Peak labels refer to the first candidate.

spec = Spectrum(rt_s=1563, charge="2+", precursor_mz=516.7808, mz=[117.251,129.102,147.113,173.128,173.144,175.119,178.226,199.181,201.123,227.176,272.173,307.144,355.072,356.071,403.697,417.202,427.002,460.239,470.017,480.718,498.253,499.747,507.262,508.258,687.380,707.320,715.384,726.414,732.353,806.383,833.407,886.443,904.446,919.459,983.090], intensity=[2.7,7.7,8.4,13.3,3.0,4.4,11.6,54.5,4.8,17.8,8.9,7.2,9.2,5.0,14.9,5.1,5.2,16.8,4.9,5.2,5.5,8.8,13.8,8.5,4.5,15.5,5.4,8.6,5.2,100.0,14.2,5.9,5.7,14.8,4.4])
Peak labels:
806.383 → y6+
199.181 → a2+
227.176 → b2+
460.239 → y7++
707.320 → y5+
403.697 → y6++
919.459 → y7+
726.414 → b6+
147.113 → y1+
129.102 → y1-H2O+
307.144 → y2+
886.443 → b7+
Best match: LIVDREC[Carbamidomethyl]K
Confidence: firm
Mods: carbamidomethylation on C7
Calculated mass: 1031.5434 Da
Mass error: +3.6 ppm
Intensity explained: 63%
Bonds covered: 5 of 7
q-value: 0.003

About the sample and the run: Digested with trypsin. Instrument = Orbitrap Fusion Lumos; fragmentation = HCD.